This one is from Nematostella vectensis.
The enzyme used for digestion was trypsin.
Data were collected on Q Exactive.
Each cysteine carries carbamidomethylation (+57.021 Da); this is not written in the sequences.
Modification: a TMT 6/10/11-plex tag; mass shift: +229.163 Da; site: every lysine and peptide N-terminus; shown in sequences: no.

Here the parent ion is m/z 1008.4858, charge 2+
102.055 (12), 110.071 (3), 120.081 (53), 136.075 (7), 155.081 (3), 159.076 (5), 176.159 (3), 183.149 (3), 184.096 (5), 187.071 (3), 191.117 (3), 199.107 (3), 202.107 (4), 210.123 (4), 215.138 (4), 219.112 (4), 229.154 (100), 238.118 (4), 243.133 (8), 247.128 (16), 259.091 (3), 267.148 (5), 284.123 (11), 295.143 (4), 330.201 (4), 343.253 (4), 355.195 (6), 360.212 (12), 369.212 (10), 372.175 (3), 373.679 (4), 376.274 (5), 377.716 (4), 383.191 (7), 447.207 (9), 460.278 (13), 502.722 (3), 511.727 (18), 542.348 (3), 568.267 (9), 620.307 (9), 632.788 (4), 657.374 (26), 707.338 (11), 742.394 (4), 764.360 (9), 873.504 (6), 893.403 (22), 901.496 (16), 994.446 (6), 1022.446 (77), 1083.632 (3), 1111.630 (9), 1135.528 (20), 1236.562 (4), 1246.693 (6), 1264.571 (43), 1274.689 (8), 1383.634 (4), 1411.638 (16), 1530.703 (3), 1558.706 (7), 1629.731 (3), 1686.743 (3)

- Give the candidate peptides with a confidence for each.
  1. MVCSGEEIEFFAGTPL: very high, 99%

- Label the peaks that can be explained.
  y_2 at 229.154, b_7 at 1022.446, Imm-F at 120.081, b_9 at 1264.571, b_6 at 893.403, b_8 at 1135.528, b_10 at 1411.638, b_2 at 460.278, Imm-E at 102.055, b_4 at 707.338, y_4-H2O at 369.212, b_5 at 764.360, b_3 at 620.307, int. EI at 243.133, b_11 at 1558.706, a_7 at 994.446, int. FF-CO at 267.148, int. GT at 159.076, int. FF at 295.143, y_3 at 330.201, int. FA at 219.112, int. EI-CO at 215.138, int. GE at 187.071, b_12 at 1629.731, int. EE at 259.091, int. FA-CO at 191.117, int. TP at 199.107, a_11 at 1530.703, int. EEI at 372.175

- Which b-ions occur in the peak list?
  b2, b3, b4, b5, b6, b7, b8, b9, b10, b11 and b12.

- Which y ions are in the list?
  y2 and y3.

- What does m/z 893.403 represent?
  The annotation at m/z 893.403 is b_6, which stands for the first 6 residues (MVCSGE), charge 1+.

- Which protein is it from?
  Propionyl-CoA carboxylase alpha chain, mitochondrial (NEMVEDRAFT_v1g171935, A7SLP5), residues 561 to 576.